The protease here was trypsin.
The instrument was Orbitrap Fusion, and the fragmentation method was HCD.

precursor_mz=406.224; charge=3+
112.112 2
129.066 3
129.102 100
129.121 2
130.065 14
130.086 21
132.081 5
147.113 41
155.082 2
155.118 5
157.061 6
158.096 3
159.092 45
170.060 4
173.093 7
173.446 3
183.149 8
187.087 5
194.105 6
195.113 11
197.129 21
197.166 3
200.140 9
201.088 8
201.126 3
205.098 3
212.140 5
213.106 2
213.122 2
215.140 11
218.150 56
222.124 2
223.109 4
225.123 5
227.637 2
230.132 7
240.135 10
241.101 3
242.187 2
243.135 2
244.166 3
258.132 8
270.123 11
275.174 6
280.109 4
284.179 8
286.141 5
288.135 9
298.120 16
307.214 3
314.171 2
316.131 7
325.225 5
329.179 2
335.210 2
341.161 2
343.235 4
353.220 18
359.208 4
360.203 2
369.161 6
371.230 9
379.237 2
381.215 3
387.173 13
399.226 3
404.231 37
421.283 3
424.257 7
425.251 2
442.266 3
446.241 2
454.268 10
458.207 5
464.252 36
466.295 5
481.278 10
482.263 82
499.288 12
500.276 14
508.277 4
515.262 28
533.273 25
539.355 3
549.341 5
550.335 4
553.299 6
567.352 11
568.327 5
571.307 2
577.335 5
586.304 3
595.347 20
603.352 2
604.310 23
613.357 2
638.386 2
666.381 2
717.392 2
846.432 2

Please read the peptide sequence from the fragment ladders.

The 3+ precursor ion, m/z 406.224, has neutral mass 1215.650 Da.

Reading from the C-terminal end, the y series starts at water plus a proton (19.018):
y1 147.113: +128.095 = K
y2 218.150: +71.037 = A
y3 404.231: +186.081 = W
y4 533.273: +129.042 = E
y5 604.310: +71.037 = A
y6 717.392: +113.082 = L/I
y7 846.432: +129.040 = E
Delta mass, final y ion to intact peptide (MH+): 370.23 = an unread stretch

The b ladder begins at 1.007 (a proton) and is read from the N-terminus:
b2 243.135: +242.128 = a mass that would fit E + L/I, or K + N
b3 371.230: +128.095 = K
b4 500.276: +129.046 = E
b5 613.357: +113.081 = L/I

Partial sequence: <242.128>KELAEWAK. L stands for leucine or isoleucine, which have the same mass.

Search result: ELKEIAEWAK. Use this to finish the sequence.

- EL: calculated 242.127, observed 242.128
Peptide mass: 1215.650 Da (calculated).

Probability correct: 99%
Peak labels:
mz,ion
147.113,y(1)
218.150,y(2)
404.231,y(3)
533.273,y(4)
604.310,y(5)
717.392,y(6)
846.432,y(7)
243.135,b(2)
371.230,b(3)
500.276,b(4)
613.357,b(5)
129.102,y(1)-H2O
130.086,y(1)-NH3
200.140,y(2)-H2O
201.126,y(2)-NH3
194.105,y(3)-NH3^2+
515.262,y(4)-H2O
258.132,y(4)-H2O^2+
586.304,y(5)-H2O
225.123,b(2)-H2O
353.220,b(3)-H2O
482.263,b(4)-H2O
595.347,b(5)-H2O
666.381,b(6)-H2O
215.140,a(2)
343.235,a(3)
173.093,internal AE-CO
201.088,internal AE
242.187,internal LK
288.135,internal EW-CO
298.120,internal EW-H2O
314.171,internal EIA
316.131,internal EW
442.266,internal KEIA
458.207,internal AEWA
159.092,immonium W